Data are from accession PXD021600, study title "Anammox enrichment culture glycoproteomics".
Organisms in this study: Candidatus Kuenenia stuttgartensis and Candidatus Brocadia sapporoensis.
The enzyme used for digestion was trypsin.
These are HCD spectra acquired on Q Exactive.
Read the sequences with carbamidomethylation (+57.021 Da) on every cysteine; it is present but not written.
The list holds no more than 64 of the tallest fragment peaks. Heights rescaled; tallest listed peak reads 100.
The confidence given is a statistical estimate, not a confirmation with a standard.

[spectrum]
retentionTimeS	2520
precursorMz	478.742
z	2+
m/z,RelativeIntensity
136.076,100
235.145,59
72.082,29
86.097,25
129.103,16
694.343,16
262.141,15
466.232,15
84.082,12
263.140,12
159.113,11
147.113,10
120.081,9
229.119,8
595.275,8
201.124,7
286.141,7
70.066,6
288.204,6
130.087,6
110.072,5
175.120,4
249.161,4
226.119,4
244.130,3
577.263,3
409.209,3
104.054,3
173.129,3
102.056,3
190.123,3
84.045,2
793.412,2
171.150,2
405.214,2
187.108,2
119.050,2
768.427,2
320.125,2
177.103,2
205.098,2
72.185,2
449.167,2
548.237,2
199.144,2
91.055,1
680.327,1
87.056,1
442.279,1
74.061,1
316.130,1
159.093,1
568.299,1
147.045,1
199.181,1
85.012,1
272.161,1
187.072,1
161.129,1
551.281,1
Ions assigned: y1+ +K (147.113) | y2+ +D (262.141) | y3+ +F (409.209) | y4+ +G (466.232) | y5+ +E (595.275) | y6+ +V (694.343) | y7+ +V (793.412) | b2+ +YV (263.140) | y1-H2O+ (129.103) | y1-NH3+ (130.087) | y2-H2O+ (244.130) | y5-H2O+ (577.263) | a2+ (235.145) | int. VV-CO (171.150) | int. GF-CO (177.103) | int. EG (187.072) | int. VV (199.144) | int. VE-CO (201.124) | int. GF (205.098) | int. VE (229.119) | int. VEG (286.141) | int. GFD (320.125) | int. EGFD (449.167) | imm V (72.082) | imm E-H2O (84.045) | imm K-NH3 (84.082) | imm E (102.056) | imm F (120.081) | imm Y (136.076)
Putative peptide: YVVEGFDK (prob. 99%)
Elemental formula: C45H65N9O14; Calculated monoisotopic mass: 955.4651 Da; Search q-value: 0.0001; Protein: Hypothetical (Diheme) protein (KsCSTR_07890, Q1PZE6); Residues whose order the peaks leave open: none